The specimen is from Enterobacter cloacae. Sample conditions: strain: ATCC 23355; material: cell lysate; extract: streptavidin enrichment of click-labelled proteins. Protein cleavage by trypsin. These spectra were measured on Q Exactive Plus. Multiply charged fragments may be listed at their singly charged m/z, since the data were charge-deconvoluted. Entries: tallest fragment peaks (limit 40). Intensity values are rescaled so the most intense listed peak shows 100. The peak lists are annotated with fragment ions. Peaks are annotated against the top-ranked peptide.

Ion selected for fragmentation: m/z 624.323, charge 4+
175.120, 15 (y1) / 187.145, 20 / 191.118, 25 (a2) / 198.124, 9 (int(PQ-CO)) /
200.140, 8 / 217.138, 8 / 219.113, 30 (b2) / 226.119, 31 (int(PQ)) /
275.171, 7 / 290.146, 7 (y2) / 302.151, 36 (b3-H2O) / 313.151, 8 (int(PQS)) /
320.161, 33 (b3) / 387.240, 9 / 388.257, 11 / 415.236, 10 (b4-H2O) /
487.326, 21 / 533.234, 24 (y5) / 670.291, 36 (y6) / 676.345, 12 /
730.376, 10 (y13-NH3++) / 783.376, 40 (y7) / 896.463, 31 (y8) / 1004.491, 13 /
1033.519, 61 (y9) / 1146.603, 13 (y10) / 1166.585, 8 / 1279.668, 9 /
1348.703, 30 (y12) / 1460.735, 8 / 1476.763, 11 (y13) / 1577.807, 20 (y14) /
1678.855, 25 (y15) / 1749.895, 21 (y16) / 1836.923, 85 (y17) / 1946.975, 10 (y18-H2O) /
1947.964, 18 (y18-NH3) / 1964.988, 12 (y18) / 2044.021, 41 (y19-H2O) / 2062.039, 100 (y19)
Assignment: FATLPQSATTQTTIHLIHGGEDR, probability 99%
Share of listed intensity explained: 85% | Measured neutral mass: 2493.263 Da